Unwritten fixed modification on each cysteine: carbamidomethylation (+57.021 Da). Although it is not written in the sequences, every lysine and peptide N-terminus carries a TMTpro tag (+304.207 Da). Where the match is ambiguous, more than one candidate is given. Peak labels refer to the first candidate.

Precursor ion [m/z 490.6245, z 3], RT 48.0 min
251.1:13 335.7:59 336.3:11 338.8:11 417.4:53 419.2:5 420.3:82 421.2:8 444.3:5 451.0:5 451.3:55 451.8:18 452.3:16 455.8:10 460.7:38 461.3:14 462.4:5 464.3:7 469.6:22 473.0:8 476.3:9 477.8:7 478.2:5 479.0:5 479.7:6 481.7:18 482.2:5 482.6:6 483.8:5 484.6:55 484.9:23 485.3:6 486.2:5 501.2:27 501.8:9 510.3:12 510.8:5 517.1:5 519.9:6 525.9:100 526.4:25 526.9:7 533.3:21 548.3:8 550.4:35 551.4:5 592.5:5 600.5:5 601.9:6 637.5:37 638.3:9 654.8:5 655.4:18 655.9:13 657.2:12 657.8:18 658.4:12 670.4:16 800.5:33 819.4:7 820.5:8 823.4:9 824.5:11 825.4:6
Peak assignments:
451.3: y1 +K
550.4: y2 +V
637.5: y3 +S
800.5: y4 +Y
525.9: y6 2+ +IH
420.3: b1 +D
533.3: b2 +I
670.4: b3 +H
335.7: b3 2+
417.4: b4 2+ +Y
460.7: b5 2+ +S
510.3: b6 2+ +V
451.8: b5-H2O 2+
501.2: b6-H2O 2+
484.6: precursor-H2O 3+
421.2: b1 13C
551.4: y2 13C
638.3: y3 13C
Suggested sequence: DIHYSVK (0.99)
PTMs: only the fixed ones; Elemental formula: C55[13C]14H110N12[15N]4O18; Calculated monoisotopic mass: 1468.8535 Da; Precursor mass error: -1.2 ppm; Intensity explained: 60%; Species: Homo sapiens; Neutral mass: 1468.852 Da; Stretches of unproven order: none

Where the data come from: The sample analysed here came from Homo sapiens. Conditions of this sample: material: cultured cells; mixed conditions: mesothelioma patient-derived cell lines 7T, 8T, 13T and healthy primary control cells. The protease here was trypsin. Instrument: Orbitrap Fusion Lumos (fragmentation by CID). Expect fragment mass errors of up to 0.5 m/z.